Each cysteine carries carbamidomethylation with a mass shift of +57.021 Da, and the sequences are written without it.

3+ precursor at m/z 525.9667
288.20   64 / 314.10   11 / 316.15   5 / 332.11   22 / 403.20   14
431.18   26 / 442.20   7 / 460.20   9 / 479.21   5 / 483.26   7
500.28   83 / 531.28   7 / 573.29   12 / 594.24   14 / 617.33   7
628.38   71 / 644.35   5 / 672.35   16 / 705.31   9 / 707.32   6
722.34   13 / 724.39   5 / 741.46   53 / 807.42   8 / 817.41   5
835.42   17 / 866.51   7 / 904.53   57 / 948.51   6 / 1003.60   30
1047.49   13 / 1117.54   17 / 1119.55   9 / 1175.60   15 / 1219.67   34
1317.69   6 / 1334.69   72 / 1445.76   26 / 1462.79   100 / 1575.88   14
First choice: IKDTDVYIKPDIR (confidence 0.99)
Elemental formula: C71H118N18O22
Monoisotopic mass: 1574.8668 Da
Precursor mass error: +7.3 ppm
Share of listed intensity explained: 82%
Bond coverage: 9 of 12
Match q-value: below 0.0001
Matched peaks: 1462.79 = y12 | 500.28 = y4 | 1334.69 = y11 | 628.38 = y5 | 288.20 = y2 | 904.53 = y7 | 741.46 = y6 | 1219.67 = y10 | 1003.60 = y8 | 431.18 = DTDV internal | 1445.76 = y12-NH3 | 332.11 = DTD internal | 835.42 = b7 | 672.35 = b6 | 1575.88 = parent | 573.29 = b5 | 314.10 = DTD-H2O internal | 460.20 = KDTD internal | 483.26 = y4-NH3 | 948.51 = b8 | 479.21 = TDVY internal | 316.15 = TDV internal | 817.41 = b7-H2O

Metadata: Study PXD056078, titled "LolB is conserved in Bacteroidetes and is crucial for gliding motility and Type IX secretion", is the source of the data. organism=Flavobacterium johnsoniae. Proteins were subjected to digestion with trypsin. Measurements were performed with timsTOF Pro as the instrument.